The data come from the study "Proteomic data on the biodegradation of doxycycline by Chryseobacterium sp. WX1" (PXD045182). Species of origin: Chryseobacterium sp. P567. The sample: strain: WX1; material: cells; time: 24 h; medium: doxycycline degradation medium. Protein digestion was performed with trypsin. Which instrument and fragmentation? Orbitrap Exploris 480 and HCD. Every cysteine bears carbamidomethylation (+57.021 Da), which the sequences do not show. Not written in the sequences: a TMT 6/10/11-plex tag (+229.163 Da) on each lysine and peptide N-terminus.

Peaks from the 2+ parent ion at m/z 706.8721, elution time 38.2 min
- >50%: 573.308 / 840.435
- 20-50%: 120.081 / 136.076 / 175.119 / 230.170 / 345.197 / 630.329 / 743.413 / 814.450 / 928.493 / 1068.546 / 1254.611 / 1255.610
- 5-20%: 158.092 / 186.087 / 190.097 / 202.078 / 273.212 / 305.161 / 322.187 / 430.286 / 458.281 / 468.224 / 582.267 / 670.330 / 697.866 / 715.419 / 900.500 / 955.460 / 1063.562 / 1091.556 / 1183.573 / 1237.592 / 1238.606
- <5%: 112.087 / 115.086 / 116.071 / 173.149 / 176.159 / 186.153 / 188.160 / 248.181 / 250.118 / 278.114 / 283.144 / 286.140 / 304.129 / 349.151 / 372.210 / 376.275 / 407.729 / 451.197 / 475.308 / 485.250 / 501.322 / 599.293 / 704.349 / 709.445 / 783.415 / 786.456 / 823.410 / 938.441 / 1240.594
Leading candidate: DLDGIANYFR
ID confidence: 0.99
Could also be: none found
Modifications: only the fixed ones
Elemental formula: C61[13C]4H98N15[15N]O19
Matched intensity: 80%
Peak identities:
imm(R-NH3): 112.087
imm(F): 120.081
imm(Y): 136.076
y1-NH3+: 158.092
y1+: 175.119
int. AN: 186.087
intact tag: 230.170
int. NY-CO: 250.118
int. NY: 278.114
int. LDG: 286.140
y2-NH3+: 305.161
y2+: 322.187
b1+: 345.197
int. ANY: 349.151
a2+: 430.286
b2+: 458.281
y3-NH3+: 468.224
y3+: 485.250
b3+: 573.308
y4-NH3+: 582.267
y4+: 599.293
b4+: 630.329
y5+: 670.330
precursor-H2O++: 697.866
a5+: 715.419
b5+: 743.413
y6+: 783.415
a6+: 786.456
b6+: 814.450
y7-NH3+: 823.410
y7+: 840.435
a7+: 900.500
b7+: 928.493
y8-NH3+: 938.441
y8+: 955.460
a8+: 1063.562
y9+: 1068.546
b8+: 1091.556